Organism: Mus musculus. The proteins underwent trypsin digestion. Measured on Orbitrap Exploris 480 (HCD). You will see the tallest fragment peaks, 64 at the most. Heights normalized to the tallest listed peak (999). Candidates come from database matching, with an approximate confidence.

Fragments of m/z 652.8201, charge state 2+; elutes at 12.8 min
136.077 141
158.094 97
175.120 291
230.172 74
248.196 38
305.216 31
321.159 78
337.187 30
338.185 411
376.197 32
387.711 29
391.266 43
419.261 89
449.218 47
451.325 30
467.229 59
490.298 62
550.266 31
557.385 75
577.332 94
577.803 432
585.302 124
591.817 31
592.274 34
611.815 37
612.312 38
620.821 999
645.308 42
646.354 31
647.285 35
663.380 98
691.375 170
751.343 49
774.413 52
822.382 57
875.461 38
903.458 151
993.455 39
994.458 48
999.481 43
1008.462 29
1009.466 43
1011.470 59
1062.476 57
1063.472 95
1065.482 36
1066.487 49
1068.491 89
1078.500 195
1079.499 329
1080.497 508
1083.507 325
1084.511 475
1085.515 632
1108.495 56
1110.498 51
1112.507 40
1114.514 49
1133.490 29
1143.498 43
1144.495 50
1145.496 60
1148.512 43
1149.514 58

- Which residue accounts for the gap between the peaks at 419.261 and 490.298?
  The observed gap, 71.037, agrees with the residue mass of alanine (A), 71.037.

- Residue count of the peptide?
  Residues: 8.

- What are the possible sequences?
  (tmtpro)-NASNM(ox)EYR - confident, 99%

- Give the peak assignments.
  Imm-Y at 136.077 | y1-NH3+ at 158.094 | y1+ at 175.120 | cleaved tag at 305.216 | y2-NH3+ at 321.159 | y2+ at 338.185 | a1+ at 391.266 | b1+ at 419.261 | y3-H2O+ at 449.218 | y3+ at 467.229 | b2+ at 490.298 | y4-CH4SO+ at 550.266 | b3+ at 577.332 | p-CH4SO++ at 620.821 | a4+ at 663.380 | b4+ at 691.375 | y6-CH4SO+ at 751.343 | b5-CH4SO+ at 774.413 | y7-CH4SO+ at 822.382 | b6-CH4SO+ at 903.458 | b7-H2O+ at 1112.507

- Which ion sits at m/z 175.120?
  You are looking at y1+ at m/z 175.120, which corresponds to the last residue (R), charge 1+.

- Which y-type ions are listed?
  y1, y2 and y3.

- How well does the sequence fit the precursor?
  The theoretical m/z is 652.8148, which gives an error of +8.0 ppm.

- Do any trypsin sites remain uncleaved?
  No missed cleavages.